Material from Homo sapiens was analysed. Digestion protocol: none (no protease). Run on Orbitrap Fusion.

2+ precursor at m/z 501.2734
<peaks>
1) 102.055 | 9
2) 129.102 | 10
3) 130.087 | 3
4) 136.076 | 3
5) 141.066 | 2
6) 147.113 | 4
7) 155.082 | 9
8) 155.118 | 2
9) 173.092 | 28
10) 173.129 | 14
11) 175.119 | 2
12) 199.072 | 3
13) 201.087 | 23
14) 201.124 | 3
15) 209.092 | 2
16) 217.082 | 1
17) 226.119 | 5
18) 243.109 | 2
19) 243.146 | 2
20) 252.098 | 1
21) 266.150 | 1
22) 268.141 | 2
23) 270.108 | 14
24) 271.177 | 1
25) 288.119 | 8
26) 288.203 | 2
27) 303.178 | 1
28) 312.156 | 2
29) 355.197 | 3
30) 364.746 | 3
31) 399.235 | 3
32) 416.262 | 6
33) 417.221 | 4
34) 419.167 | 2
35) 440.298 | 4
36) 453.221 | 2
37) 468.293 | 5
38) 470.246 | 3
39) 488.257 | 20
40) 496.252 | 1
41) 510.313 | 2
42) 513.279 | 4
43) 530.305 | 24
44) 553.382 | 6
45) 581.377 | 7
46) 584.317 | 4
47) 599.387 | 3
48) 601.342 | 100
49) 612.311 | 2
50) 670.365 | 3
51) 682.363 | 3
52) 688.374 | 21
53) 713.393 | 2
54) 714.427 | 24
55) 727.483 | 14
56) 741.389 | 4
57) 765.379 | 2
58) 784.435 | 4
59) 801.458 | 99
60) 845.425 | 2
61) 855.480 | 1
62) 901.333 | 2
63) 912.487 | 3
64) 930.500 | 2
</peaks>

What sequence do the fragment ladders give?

Precursor (2+) at m/z 501.2734: neutral mass 1000.532 Da.

From the C-terminus, the y series, with water plus one proton (19.018) as its origin:
y2 288.203: +269.185 = perhaps L/I + R (order unknown)
y3 416.262: +128.059 = Q
y4 530.305: +114.043 = N
y5 601.342: +71.037 = A
y6 714.427: +113.085 = L/I
y7 801.458: +87.031 = S
y8 930.500: +129.042 = E
From the final y ion to the whole peptide (MH+): 71.04 = A

For the b series, read from the N-terminus and start from a proton (1.007):
b2 201.087: +200.080 = perhaps A + E, or C + P (order unknown)
b3 288.119: +87.032 = S

Together the steps give AESLANQ<269.185>, with each open stretch written as its mass. Mass does not tell L from I, so L stands for either.

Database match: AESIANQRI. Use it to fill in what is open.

Gap 269.185 -> RI (269.185)
The peptide's calculated mass is 1000.530 Da.

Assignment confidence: almost certain, 99%
Annotated peaks:
102.06 → immonium E
173.09 → a2
173.13 → int(SI-CO)
199.07 → int(ES-H2O)
201.09 → b2
201.12 → int(SI)
217.08 → int(ES)
243.11 → int(NQ)
270.11 → b3-H2O
271.18 → y2-NH3
288.12 → b3
288.20 → y2
399.24 → y3-NH3
416.26 → y3
470.25 → int(ANQR)
513.28 → y4-NH3
530.31 → y4
584.32 → y5-NH3
601.34 → y5
714.43 → y6
784.44 → y7-NH3
801.46 → y7
912.49 → y8-H2O
930.50 → y8